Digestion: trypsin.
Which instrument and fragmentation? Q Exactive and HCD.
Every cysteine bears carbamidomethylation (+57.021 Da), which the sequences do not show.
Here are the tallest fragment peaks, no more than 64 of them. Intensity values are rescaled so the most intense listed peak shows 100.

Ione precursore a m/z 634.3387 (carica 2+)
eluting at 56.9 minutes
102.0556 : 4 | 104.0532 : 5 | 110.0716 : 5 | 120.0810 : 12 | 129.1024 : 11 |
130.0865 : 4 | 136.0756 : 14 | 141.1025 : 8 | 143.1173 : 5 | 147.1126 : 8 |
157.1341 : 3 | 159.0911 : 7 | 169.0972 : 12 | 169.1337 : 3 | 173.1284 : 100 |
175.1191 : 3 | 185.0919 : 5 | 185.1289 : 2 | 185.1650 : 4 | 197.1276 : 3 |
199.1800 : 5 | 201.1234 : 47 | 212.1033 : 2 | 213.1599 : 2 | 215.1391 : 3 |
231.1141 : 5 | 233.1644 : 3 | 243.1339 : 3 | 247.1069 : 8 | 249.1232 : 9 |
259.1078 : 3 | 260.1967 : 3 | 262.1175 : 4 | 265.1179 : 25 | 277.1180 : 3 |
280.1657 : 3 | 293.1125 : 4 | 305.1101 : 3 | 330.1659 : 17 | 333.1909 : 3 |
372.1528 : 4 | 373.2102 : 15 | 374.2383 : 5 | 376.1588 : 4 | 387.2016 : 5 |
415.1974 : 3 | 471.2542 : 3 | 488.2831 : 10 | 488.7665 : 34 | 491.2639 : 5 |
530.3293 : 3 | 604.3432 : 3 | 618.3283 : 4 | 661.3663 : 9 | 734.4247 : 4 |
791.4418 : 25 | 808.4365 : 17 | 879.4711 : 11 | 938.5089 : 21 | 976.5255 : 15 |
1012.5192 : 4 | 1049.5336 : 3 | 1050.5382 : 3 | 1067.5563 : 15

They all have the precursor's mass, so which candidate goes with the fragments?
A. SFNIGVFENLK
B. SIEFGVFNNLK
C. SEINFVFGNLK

Best fit: B
A count of matched b and y ions gives 4 for A, 10 for B and 5 for C.

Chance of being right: 99%
Marked peaks: 102.0556 = imm E, 120.0810 = imm F, 129.1024 = y1-18, 130.0865 = y1-17, 147.1126 = y1, 173.1284 = a2, 201.1234 = b2, 215.1391 = internal-IE-28, 243.1339 = internal-IE, 249.1232 = internal-EF-28, 259.1078 = internal-EF-18, 260.1967 = y2, 262.1175 = internal-FN, 277.1180 = internal-EF, 330.1659 = b3, 374.2383 = y3, 376.1588 = internal-FNN, 471.2542 = y4-17, 488.2831 = y4, 618.3283 = y5-17, 734.4247 = y6, 791.4418 = y7, 938.5089 = y8, 1049.5336 = y9-18, 1050.5382 = y9-18 iso1, 1067.5563 = y9